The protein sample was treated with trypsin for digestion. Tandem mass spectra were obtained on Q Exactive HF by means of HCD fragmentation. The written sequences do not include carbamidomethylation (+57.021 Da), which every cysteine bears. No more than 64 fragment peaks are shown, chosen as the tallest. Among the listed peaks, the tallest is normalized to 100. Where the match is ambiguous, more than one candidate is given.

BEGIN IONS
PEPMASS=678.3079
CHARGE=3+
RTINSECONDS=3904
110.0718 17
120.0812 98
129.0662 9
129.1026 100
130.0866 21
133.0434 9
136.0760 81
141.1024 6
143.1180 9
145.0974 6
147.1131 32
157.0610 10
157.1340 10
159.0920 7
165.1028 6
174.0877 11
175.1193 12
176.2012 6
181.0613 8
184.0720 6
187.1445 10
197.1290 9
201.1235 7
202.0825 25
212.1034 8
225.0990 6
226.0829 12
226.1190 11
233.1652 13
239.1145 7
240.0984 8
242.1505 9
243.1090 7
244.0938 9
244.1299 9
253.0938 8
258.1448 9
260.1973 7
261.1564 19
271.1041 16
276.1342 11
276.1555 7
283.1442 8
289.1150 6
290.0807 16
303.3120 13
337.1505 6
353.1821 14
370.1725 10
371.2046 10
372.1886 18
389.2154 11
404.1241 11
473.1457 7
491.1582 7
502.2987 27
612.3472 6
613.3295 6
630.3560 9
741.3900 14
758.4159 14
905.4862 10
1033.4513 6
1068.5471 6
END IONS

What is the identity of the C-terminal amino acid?
K, lysine.

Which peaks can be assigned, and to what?
129.1026 is y1-H2O | 120.0812 is imm(F) | 136.0760 is imm(Y) | 147.1131 is y1 | 502.2987 is y4 | 202.0825 is b2 | 130.0866 is y1-NH3 | 261.1564 is y2 | 372.1886 is y3-NH3 | 290.0807 is int(CE) | 271.1041 is b3-H2O | 758.4159 is y6 | 741.3900 is y6-NH3 | 226.0829 is int(EN-H2O) | 174.0877 is a2 | 276.1342 is int(FQ) | 389.2154 is y3 | 404.1241 is int(CEN) | 370.1725 is b4-H2O | 905.4862 is y7 | 371.2046 is y3-H2O | 242.1505 is int(QL) | 630.3560 is y5 | 133.0434 is imm(C(cam)) | 244.1299 is y2-NH3 | 244.0938 is int(EN) | 243.1090 is int(QN) | 491.1582 is int(CENS) | 613.3295 is y5-NH3 | 184.0720 is b2-H2O | 1068.5471 is y8 | 289.1150 is b3

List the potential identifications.
- NSSVCENSSYFQQLQNK [firm]